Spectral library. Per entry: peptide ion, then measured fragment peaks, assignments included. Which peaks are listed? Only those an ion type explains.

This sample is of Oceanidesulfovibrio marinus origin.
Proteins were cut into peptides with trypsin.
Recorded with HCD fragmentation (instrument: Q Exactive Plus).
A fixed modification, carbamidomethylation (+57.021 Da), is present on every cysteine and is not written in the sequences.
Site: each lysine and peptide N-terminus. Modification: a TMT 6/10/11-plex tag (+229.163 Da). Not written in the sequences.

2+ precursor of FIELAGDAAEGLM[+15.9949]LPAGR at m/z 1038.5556
[
| 230.170 | 33 | (cleaved tag),
| 303.178 | 6 | (y3),
| 377.238 | 14 | (b1),
| 400.229 | 10 | (y4),
| 490.323 | 12 | (b2),
| 619.364 | 15 | (b3),
| 732.448 | 9 | (b4),
| 803.486 | 11 | (b5),
| 830.452 | 5 | (y8),
| 975.535 | 14 | (b7),
| 1006.553 | 100 | (parent-CH4SO²⁺),
| 1101.568 | 8 | (y11),
| 1280.657 | 5 | (y14-CH4SO)
]
Certainty: near certain, 99%

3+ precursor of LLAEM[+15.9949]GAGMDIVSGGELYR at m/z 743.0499
[
| 104.053 | 15 | (immonium M),
| 136.075 | 9 | (immonium Y),
| 175.119 | 26 | (y1),
| 189.069 | 9 | (int GM),
| 205.064 | 9 | (int M[+15.9949]G),
| 230.170 | 16 | (cleaved tag),
| 277.085 | 10 | (int EM[+15.9949]),
| 304.095 | 25 | (int GMD),
| 338.181 | 10 | (y2),
| 343.253 | 8 | (b1),
| 451.265 | 12 | (y3),
| 456.337 | 18 | (b2),
| 527.374 | 30 | (b3),
| 637.329 | 13 | (y5),
| 656.416 | 39 | (b4),
| 694.350 | 50 | (y6),
| 781.382 | 100 | (y7),
| 803.451 | 20 | (b5),
| 860.474 | 21 | (b6),
| 880.450 | 76 | (y8),
| 931.510 | 20 | (b7),
| 988.531 | 30 | (b8),
| 993.534 | 20 | (y9),
| 1108.562 | 25 | (y10),
| 1234.598 | 28 | (b10),
| 1296.622 | 12 | (y12)
]
Certainty: near certain, 99%

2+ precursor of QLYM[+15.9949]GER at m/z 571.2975
[
| 102.055 | 1 | (immonium E),
| 112.087 | 1 | (immonium R-NH3),
| 158.092 | 3 | (y1-NH3),
| 175.119 | 10 | (y1),
| 230.170 | 6 | (cleaved tag),
| 330.233 | 2 | (a1),
| 358.228 | 4 | (b1),
| 443.316 | 1 | (a2),
| 471.311 | 3 | (b2),
| 539.298 | 100 | (parent-CH4SO²⁺),
| 562.290 | 1 | (parent-H2O²⁺),
| 606.381 | 7 | (a3),
| 634.376 | 3 | (b3),
| 717.413 | 1 | (b4-CH4SO),
| 720.366 | 2 | (y6-CH4SO),
| 774.433 | 1 | (b5-CH4SO),
| 903.474 | 2 | (b6-CH4SO)
]
Certainty: near certain, 98%

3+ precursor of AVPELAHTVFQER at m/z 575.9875
[
| 110.071 | 100 | (immonium H),
| 120.081 | 25 | (immonium F),
| 169.133 | 11 | (int VP-CO),
| 175.119 | 23 | (y1),
| 197.128 | 10 | (int VP),
| 230.170 | 16 | (cleaved tag),
| 239.113 | 7 | (int HT),
| 301.206 | 6 | (b1),
| 400.275 | 38 | (b2),
| 449.729 | 24 | (y7-H2O²⁺),
| 458.735 | 19 | (y7²⁺),
| 474.278 | 12 | (b7²⁺),
| 515.798 | 9 | (b8-H2O²⁺),
| 524.803 | 8 | (b8²⁺),
| 569.983 | 35 | (parent-H2O³⁺),
| 579.287 | 17 | (y4),
| 626.370 | 45 | (b4),
| 678.356 | 24 | (y5),
| 739.454 | 24 | (b5),
| 779.403 | 51 | (y6),
| 810.491 | 37 | (b6),
| 916.463 | 14 | (y7)
]
Certainty: near certain, 99%

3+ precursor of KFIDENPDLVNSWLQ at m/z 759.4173
[
| 120.081 | 12 | (immonium F),
| 147.076 | 58 | (y1),
| 159.091 | 100 | (immonium W),
| 202.082 | 9 | (int NS),
| 230.170 | 20 | (cleaved tag),
| 260.160 | 35 | (y2),
| 481.806 | 11 | (b4²⁺),
| 603.349 | 23 | (b6²⁺),
| 709.389 | 74 | (b8²⁺),
| 765.931 | 62 | (b9²⁺),
| 815.467 | 38 | (b10²⁺),
| 872.487 | 12 | (b11²⁺),
| 906.996 | 19 | (b12-H2O²⁺),
| 916.003 | 13 | (b12²⁺)
]
Certainty: near certain, 99%